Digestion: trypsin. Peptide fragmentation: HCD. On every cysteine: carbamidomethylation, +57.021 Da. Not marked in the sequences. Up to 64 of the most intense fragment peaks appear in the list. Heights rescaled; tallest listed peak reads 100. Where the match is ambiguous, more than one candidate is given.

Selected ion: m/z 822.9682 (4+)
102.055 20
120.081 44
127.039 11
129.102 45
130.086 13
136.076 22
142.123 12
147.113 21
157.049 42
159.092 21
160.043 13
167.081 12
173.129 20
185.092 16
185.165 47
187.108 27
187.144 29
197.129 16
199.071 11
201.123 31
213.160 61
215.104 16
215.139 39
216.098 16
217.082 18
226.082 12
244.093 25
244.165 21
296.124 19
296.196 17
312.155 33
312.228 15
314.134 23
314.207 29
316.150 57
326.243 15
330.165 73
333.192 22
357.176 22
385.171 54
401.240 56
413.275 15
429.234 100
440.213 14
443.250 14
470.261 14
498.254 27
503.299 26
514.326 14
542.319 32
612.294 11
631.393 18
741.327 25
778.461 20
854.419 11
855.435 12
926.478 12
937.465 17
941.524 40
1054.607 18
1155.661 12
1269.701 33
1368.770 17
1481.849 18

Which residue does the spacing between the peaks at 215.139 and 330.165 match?
The difference is 115.026, which corresponds to aspartate (D), residue mass 115.027.

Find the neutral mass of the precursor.
The value is 3287.844 Da, the product of (m/z − 1.00728) and 4.

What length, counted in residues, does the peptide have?
Its length is 29 residues.

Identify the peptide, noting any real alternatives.
ITDVIPSEAINELTVLVLVNTIYFKGLWK 99%

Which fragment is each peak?
102.055 immonium E, 120.081 immonium F, 129.102 y1-H2O, 130.086 y1-NH3, 136.076 immonium Y, 147.113 y1, 159.092 immonium W, 167.081 int PS-H2O, 173.129 int TV-CO, 185.092 int PS, 185.165 int VI-CO, 187.108 int DV-CO, 187.144 a2, 197.129 b2-H2O, 199.071 int TD-H2O, 201.123 int TV, 213.160 int VI, 215.104 int DV, 215.139 b2, 216.098 int NT, 217.082 int TD, 226.082 int NE-H2O, 244.093 int NE, 296.124 int PSE-H2O, 296.196 int LTV-H2O, 312.155 b3-H2O, 312.228 int VLV, 314.134 int PSE, 314.207 int LTV, 316.150 int TDV, 326.243 int LVL, 330.165 b3, 333.192 y2, 357.176 int INE, 385.171 int PSEA, 401.240 a4, 413.275 int TVLV, 429.234 b4, 443.250 int ELTV, 470.261 int INEL, 498.254 int PSEAI, 503.299 y4, 514.326 a5, 542.319 b5, 612.294 int PSEAIN, 631.393 y5, 778.461 y6, 926.478 b9, 941.524 y7, 1054.607 y8, 1155.661 y9, 1269.701 y10, 1368.770 y11, 1481.849 y12

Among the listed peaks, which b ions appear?
b2, b3, b4, b5 and b9.